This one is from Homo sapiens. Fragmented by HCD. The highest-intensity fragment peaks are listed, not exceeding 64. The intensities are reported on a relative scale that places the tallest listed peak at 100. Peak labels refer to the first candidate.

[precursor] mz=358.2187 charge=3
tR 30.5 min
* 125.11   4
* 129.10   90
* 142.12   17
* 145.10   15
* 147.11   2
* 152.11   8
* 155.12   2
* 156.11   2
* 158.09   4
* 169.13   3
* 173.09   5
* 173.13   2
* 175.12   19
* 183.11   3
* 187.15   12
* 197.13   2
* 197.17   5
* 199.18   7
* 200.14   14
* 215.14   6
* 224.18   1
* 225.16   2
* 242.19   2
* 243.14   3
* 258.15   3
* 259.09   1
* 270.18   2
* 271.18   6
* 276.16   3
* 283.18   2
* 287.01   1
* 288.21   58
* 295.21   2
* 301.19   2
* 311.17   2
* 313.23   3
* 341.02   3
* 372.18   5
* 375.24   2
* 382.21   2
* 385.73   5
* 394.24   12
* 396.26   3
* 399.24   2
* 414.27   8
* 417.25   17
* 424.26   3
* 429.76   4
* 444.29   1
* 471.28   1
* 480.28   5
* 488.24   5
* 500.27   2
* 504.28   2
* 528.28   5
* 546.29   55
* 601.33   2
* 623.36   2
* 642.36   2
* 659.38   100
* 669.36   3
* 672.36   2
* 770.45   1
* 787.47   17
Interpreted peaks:
y(1): 175.12
y(2): 288.21
y(3): 417.25
y(4): 546.29
y(5): 659.38
y(6): 787.47
y(6)++: 394.24
y(7)++: 429.76
y(8)++: 480.28
b(2): 215.14
b(4): 414.27
y(1)-NH3: 158.09
y(2)-NH3: 271.18
y(3)-H2O: 399.24
y(4)-H2O: 528.28
y(5)-NH3: 642.36
y(6)-NH3: 770.45
y(6)-NH3++: 385.73
y(8)-H2O++: 471.28
b(2)-H2O: 197.13
b(4)-H2O: 396.26
a(2): 187.15
int(TA-CO): 145.10
int(TA): 173.09
int(AK): 200.14
int(KL): 242.19
int(LE): 243.14
int(EE): 259.09
int(TAK-H2O): 283.18
int(TAK): 301.19
int(AKL): 313.23
int(LEE): 372.18
int(KLEE): 500.27
Candidate: LTAKLEELR
Conf.: 0.99
Modifications: none
Theoretical neutral mass: 1071.6288 Da
Bond coverage: 8 of 8
Observed mass: 1071.634 Da
Stretches of unproven order: none